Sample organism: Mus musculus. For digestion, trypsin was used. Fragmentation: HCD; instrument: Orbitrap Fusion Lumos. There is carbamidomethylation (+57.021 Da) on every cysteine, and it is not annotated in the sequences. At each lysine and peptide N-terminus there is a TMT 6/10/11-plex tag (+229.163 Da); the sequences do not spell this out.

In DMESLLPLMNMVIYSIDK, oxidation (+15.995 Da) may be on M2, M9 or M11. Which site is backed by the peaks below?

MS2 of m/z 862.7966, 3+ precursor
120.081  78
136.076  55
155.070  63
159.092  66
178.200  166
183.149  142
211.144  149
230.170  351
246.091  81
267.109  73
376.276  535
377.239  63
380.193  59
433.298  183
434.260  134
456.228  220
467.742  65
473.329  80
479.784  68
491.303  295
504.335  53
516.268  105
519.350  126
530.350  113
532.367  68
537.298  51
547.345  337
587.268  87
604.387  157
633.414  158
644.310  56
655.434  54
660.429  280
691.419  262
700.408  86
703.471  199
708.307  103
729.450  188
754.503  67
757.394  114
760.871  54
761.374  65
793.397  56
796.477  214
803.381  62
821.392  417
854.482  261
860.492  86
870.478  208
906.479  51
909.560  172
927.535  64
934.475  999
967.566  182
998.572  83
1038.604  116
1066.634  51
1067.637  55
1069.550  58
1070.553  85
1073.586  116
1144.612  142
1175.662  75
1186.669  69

The observation of b5 at 821.392, b6 at 934.475 and b8 at 1144.612 is consistent with M2 and inconsistent with M9. Fits M2, not M11: b5 at 821.392, b6 at 934.475 and b8 at 1144.612. Modified at M2: DM[Oxidation]ESLLPLMNMVIYSIDK.

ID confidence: 0.99
Peaks accounted for: immonium Y = 136.08, cleaved tag = 230.17, y1 = 376.28, internal-PLMN = 456.23, y2 = 491.30, internal-PLMNM = 587.27, y3 = 604.39, b4-CH4SO = 644.31, y4 = 691.42, b4 = 708.31, b5-CH4SO = 757.39, a5 = 793.40, b5-H2O = 803.38, b5 = 821.39, y5 = 854.48, b6-CH4SO = 870.48, a6 = 906.48, b6 = 934.48, y6 = 967.57, y7 = 1066.63, y7 13C = 1067.64, b8 = 1144.61